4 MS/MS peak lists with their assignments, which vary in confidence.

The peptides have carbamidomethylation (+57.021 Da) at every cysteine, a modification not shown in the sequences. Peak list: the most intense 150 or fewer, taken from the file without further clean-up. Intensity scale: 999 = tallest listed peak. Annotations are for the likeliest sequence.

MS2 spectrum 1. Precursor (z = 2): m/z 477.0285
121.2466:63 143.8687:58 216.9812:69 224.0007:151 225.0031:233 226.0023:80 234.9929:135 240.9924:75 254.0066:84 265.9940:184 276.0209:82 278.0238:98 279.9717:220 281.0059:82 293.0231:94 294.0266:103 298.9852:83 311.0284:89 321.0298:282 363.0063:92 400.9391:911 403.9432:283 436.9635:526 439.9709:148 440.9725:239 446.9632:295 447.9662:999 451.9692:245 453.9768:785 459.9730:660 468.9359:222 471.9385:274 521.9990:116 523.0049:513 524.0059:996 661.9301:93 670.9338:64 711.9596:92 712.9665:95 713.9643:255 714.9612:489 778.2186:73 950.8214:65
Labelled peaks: none
Peptide matches: unassigned

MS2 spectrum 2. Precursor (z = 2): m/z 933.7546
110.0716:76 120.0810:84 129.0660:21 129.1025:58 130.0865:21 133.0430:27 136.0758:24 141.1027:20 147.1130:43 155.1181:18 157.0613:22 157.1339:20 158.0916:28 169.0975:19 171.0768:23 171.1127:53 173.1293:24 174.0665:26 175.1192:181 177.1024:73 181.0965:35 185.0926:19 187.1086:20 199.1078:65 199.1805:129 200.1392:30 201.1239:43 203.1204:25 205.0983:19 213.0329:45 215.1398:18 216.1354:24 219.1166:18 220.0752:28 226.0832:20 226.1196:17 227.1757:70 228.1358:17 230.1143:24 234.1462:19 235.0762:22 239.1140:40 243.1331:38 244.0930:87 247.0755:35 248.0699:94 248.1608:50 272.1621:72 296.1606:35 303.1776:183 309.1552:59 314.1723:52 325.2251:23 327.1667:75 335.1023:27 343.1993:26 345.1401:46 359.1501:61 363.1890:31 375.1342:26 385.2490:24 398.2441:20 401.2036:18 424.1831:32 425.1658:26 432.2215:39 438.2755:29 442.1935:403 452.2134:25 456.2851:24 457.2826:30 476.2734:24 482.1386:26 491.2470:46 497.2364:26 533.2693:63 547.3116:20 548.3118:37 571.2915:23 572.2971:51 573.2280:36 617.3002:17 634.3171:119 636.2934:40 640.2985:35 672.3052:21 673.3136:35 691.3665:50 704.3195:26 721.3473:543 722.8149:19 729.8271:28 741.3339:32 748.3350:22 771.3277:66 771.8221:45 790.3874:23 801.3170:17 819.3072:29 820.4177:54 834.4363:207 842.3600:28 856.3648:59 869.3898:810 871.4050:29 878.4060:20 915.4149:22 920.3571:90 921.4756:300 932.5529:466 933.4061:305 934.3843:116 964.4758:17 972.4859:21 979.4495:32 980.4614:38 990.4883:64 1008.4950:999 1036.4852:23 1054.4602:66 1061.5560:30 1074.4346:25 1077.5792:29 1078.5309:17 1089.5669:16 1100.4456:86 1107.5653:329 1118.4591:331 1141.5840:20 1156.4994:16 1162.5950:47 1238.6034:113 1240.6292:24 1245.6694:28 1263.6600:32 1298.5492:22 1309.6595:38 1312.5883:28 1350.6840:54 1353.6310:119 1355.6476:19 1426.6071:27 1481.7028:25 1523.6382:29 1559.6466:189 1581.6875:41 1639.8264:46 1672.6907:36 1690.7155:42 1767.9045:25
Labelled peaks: none
Peptide matches: no peptide assigned

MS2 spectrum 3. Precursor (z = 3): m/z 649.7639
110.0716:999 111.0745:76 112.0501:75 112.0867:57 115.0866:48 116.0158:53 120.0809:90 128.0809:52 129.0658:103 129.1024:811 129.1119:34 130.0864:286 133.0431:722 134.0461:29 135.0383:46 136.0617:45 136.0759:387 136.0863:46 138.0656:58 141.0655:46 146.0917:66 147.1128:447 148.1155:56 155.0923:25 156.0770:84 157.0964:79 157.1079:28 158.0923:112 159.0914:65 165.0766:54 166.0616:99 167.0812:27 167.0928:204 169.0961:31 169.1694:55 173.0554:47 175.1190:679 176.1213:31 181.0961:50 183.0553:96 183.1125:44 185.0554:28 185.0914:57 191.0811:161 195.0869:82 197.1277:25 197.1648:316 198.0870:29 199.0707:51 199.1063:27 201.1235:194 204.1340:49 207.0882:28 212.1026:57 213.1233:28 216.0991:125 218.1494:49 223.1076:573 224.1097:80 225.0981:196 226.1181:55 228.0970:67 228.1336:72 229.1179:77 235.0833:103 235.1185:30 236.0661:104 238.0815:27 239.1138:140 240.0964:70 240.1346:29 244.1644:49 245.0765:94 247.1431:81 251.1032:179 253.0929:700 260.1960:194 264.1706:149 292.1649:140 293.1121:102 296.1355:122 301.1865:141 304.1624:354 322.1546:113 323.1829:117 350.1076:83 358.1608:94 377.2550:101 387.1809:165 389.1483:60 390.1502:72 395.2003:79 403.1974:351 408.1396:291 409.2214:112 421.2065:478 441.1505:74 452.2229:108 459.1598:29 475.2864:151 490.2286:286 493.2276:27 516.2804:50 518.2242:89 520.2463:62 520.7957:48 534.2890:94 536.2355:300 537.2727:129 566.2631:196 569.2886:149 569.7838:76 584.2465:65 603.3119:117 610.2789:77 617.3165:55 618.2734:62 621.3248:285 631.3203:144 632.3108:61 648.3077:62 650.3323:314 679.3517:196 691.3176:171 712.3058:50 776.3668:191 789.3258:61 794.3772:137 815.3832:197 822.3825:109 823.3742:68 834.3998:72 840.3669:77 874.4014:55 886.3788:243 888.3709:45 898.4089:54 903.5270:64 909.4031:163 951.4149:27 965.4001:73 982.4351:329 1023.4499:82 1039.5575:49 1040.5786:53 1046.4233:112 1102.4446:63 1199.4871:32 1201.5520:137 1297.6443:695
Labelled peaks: none
Peptide matches: unknown

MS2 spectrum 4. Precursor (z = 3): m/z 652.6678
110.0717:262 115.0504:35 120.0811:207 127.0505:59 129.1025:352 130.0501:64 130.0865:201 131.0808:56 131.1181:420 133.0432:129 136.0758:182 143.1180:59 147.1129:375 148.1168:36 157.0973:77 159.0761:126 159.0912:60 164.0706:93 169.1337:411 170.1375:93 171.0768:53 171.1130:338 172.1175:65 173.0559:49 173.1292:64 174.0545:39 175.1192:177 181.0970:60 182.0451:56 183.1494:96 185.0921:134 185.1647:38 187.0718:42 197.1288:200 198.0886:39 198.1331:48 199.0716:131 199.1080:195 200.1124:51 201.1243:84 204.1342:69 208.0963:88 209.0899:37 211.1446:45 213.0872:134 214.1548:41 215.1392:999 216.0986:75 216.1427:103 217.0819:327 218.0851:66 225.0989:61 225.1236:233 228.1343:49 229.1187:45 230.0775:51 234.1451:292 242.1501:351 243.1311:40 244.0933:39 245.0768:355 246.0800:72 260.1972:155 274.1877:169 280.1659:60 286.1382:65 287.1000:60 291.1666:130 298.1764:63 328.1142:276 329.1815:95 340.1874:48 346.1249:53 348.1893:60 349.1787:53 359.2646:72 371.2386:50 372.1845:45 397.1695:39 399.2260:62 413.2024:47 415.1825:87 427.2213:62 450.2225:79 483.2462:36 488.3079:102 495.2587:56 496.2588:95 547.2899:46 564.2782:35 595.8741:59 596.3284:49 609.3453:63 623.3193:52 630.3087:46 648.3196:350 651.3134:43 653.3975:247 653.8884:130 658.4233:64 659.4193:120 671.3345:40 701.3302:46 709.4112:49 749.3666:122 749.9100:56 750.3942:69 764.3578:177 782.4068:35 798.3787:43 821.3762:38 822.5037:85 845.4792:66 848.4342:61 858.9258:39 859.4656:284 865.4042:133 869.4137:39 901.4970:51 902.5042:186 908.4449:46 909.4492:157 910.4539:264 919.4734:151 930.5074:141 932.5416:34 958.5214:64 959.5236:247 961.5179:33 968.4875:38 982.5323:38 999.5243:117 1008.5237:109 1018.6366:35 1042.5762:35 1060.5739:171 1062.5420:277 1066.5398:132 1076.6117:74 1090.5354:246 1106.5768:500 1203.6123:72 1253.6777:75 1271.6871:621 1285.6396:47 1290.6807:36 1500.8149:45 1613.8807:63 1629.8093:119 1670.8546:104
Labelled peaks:
147.1129: y1 +K
234.1451: y2 +S
291.1666: y3 +G
961.5179: y10
1271.6871: y13 +PGR
749.9100: y16++ +GGI
1670.8546: y18 +GD
173.0559: b2 +GD
286.1382: b3 +L
129.1025: y1-H2O
130.0865: y1-NH3
1253.6777: y13-H2O
764.3578: b9-H2O
821.3762: b10-H2O
120.0811: imm F
148.1168: y1 isotope
Peptide matches:
#1 GDLGDGGIPGRPGFIGAQGSK (very likely)
Residues the ladder does not order: G1-D2, G4-D5, G6-I8, P9-R11, P12-Q18

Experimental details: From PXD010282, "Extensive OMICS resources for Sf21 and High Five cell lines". The study covers Spodoptera frugiperda and Trichoplusia ni. Proteogenomic resource study building genome assemblies and gene predictions for the insect cell lines Sf21 (Spodoptera frugiperda) and High Five (Trichoplusia ni). Deep proteomes of each cell line were acquired to validate predicted genes; there is no experimental treatment. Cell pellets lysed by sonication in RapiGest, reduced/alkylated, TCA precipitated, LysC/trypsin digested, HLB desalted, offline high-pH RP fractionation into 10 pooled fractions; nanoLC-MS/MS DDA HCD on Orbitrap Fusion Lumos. enzyme=trypsin. Processing: isotope clusters collapsed and converted to charge 1; other peaks left as measured.